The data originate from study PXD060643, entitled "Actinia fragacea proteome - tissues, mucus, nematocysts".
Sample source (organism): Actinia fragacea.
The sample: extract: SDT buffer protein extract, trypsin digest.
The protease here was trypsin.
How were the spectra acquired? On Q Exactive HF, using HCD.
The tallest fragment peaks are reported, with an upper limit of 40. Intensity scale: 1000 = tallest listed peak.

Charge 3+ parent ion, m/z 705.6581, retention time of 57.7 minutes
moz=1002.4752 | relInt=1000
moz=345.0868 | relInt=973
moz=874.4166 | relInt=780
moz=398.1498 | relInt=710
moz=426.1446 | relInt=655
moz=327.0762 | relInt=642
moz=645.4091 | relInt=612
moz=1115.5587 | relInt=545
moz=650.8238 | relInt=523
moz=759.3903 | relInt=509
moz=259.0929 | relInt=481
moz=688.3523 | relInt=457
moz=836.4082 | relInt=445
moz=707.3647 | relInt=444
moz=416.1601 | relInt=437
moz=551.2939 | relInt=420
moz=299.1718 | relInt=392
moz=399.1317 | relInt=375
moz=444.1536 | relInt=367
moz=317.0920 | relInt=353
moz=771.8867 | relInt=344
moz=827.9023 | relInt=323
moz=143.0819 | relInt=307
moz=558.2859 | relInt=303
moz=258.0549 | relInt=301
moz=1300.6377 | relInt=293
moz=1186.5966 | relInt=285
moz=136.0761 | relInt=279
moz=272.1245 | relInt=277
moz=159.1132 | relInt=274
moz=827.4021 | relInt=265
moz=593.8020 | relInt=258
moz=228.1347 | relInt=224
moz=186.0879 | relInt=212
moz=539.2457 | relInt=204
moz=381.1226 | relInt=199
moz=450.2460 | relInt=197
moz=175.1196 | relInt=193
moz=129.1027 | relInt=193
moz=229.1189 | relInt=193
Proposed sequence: C(pyrocam)NSVEEINALQDAHTQFR (75%)
Annotated peaks:
mz,ion
175.1196,y1
186.0879,int. NA
228.1347,int. IN
229.1189,int. VE
258.0549,b2
259.0929,int. EE
299.1718,int. INA
317.0920,a3
327.0762,b3-H2O
345.0868,b3
416.1601,a4
426.1446,b4-H2O
444.1536,b4
450.2460,y3
551.2939,y4
558.2859,y9++
593.8020,y10++
650.8238,y11++
688.3523,y5
707.3647,y12++
759.3903,y6
771.8867,y13++
827.4021,y14-H2O++
827.9023,y14-NH3++
836.4082,y14++
874.4166,y7
1002.4752,y8
1115.5587,y9
1186.5966,y10
1300.6377,y11